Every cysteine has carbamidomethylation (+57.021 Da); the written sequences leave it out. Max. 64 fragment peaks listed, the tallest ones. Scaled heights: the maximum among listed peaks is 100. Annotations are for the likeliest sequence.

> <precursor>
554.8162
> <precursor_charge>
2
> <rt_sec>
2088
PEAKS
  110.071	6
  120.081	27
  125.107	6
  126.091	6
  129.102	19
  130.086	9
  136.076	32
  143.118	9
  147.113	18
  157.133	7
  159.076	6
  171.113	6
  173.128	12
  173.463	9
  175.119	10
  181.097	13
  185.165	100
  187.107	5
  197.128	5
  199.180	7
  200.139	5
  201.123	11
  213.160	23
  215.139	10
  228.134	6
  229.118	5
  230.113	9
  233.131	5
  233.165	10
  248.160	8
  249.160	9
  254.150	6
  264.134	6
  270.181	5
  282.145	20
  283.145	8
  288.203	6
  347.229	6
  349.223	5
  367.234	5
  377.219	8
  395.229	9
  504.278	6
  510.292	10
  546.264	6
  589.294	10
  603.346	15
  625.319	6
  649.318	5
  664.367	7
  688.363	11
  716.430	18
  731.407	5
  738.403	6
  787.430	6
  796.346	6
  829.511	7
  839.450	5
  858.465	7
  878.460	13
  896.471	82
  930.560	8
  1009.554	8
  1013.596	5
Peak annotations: 129.102 = y1-H2O; 130.086 = y1-NH3; 136.076 = imm(Y); 143.118 = internal IG-CO; 147.113 = y1; 159.076 = internal GT; 171.113 = internal IG; 173.128 = internal VT-CO; 185.165 = a2; 197.128 = internal TL-H2O; 201.123 = internal VT; 213.160 = b2; 215.139 = internal TL; 229.118 = internal LD; 248.160 = y2; 270.181 = b3; 347.229 = y3; 510.292 = y4; 625.319 = y5; 738.403 = y6; 839.450 = y7; 878.460 = y8-H2O; 896.471 = y8; 1009.554 = y9
Suggested sequence: VIGTLDYVTK
Confidence in the match: 99%
PTMs: none
Chemical formula: C51H85N11O16
Precursor mass error: +0.2 ppm
Share of listed intensity explained: 55%
Cleavages seen: 9 of 9
Neutral mass: 1107.618 Da

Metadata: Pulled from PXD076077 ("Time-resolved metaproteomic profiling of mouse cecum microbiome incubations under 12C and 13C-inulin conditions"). Proteolytic enzyme: trypsin. Instrument: Orbitrap Fusion (fragmentation by HCD).